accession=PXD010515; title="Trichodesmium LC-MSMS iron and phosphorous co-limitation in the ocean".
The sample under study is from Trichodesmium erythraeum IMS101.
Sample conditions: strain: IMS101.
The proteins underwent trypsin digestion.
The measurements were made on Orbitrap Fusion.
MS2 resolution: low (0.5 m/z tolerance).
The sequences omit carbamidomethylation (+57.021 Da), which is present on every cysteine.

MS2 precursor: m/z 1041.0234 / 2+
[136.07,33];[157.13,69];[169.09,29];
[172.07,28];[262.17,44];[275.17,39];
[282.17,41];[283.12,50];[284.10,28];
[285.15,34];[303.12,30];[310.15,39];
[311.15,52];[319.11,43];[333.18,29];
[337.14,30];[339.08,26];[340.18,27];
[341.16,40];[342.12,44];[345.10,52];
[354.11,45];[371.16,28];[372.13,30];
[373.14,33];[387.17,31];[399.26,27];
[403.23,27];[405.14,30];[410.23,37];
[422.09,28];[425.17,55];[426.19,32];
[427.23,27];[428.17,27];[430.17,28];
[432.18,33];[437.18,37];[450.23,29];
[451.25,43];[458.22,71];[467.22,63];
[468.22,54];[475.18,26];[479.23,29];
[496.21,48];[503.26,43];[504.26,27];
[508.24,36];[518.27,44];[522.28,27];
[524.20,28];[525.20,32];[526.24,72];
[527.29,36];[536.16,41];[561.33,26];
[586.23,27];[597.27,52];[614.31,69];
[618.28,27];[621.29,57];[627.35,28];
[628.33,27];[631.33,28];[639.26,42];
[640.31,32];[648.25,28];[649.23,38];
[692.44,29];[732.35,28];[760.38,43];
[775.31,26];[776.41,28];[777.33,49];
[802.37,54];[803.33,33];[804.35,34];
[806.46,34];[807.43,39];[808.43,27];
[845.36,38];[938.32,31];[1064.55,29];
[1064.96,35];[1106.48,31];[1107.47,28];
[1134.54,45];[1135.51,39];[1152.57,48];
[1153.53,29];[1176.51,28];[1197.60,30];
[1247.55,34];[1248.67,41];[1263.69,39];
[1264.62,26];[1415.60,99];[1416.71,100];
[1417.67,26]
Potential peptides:
- ALGNFYPAIANFYLTDYK | high, 99%
Mods: none
Elemental formula: C101H141N21O27
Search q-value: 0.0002
Protein's organism: Trichodesmium erythraeum
Neutral mass: 2080.032 Da
Stretches of unproven order: A1-F5, P7-A8, A10-F12, Y17-K18
Fragment matches: 310.15 [y2 +YK], 425.17 [y3 +D], 526.24 [y4 +T], 639.26 [y5 +L], 802.37 [y6 +Y], 1134.54 [y9 +ANF], 1247.55 [y10 +I], 1415.60 [y12 +PA], 503.26 [b5], 339.08 [b4-NH3], 648.25 [b6-H2O], 649.23 [b6-NH3], 157.13 [a2], 475.18 [a5], 136.07 [imm. Y], 803.33 [y6+i], 1135.51 [y9+i], 1416.71 [y12+i]